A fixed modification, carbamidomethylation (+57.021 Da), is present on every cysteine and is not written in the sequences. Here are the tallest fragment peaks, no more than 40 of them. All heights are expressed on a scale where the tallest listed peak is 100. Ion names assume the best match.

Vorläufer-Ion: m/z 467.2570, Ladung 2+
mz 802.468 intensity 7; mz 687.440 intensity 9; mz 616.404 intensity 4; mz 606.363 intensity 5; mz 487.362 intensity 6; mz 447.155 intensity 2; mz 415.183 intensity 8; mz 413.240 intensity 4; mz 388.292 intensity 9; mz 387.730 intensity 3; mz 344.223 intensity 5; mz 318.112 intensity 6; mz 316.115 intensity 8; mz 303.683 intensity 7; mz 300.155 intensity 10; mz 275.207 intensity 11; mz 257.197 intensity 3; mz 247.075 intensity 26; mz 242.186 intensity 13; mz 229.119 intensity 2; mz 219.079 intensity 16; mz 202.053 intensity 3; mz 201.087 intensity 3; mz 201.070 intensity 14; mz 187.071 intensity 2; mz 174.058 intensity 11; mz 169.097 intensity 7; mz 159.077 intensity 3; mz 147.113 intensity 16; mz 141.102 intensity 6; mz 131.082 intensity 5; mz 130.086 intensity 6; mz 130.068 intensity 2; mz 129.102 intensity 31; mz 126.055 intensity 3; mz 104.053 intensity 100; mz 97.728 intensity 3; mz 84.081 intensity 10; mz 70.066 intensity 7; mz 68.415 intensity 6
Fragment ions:
m/z 84.081: imm. K-17
m/z 104.053: imm. M
m/z 129.102: y1-18
m/z 130.086: y1-17
m/z 147.113: y1
m/z 159.077: internal DA-28
m/z 187.071: internal DA
m/z 201.087: internal AE
m/z 219.079: a2
m/z 229.119: internal EV
m/z 242.186: internal LK
m/z 247.075: b2
m/z 257.197: y2-18
m/z 275.207: y2
m/z 300.155: internal AEV
m/z 316.115: internal DAE
m/z 318.112: b3
m/z 344.223: y6(2+)
m/z 388.292: y3
m/z 413.240: internal AEVL
m/z 415.183: internal DAEV
m/z 447.155: b4
m/z 487.362: y4
m/z 616.404: y5
m/z 687.440: y6
m/z 802.468: y7
Assignment: MDAEVLKK [99%]
Modifications: none; Calculated mass: 932.5001 Da; Mass error: -0.7 ppm; Intensity explained: 80%; Bonds covered: 7 of 7; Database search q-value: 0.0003; Protein match: Large ribosomal subunit protein uL18 C-terminal eukaryotes domain-containing protein (CHLRE_14g621450v5, A8HP55); Observed mass: 932.499 Da; Order not shown by the fragments: none

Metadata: The sample comes from Chlamydomonas reinhardtii. Enzymatic digestion was performed using trypsin. The experiment used Q Exactive as its mass spectrometer.